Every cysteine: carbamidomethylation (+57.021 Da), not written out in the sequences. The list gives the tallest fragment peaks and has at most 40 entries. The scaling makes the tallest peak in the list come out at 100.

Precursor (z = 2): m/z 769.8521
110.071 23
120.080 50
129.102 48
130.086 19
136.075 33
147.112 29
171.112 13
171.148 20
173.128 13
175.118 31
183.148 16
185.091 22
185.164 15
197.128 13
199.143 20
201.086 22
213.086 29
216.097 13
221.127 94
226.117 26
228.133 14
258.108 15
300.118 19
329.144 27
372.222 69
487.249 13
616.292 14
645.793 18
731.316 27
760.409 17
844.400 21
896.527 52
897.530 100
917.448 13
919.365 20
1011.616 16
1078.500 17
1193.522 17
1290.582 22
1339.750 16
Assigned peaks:
147.112  y1 +K
372.222  y3 +PQ
487.249  y4 +D
616.292  y5 +E
731.316  y6 +D
844.400  y7 +I
1078.500  y9 +SF
1193.522  y10 +D
1290.582  y11 +P
645.793  y11^2
129.102  y1-18
130.086  y1-17
221.127  a2
300.118  int PDS
120.080  immonium F
Suggested sequence: TFPDSFIDEDPQK
How sure: 0.99
Other candidates: none in contention
Modifications: none; Formula: C69H99N15O25; Calculated monoisotopic mass: 1537.6937 Da; Cleavages seen: 9 of 12; Protein: SGT1 homolog, MIS12 kinetochore complex assembly cochaperone (SUGT1, A0A671WQ40); Protein positions: 6-18; Taxon: Sparus aurata

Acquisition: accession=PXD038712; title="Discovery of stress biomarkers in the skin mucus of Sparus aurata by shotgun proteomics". The sample was sourced from Sparus aurata. The sample: material: skin mucus; treatment: hypoxia. Proteolytic enzyme: trypsin. The peptides were measured on Q Exactive.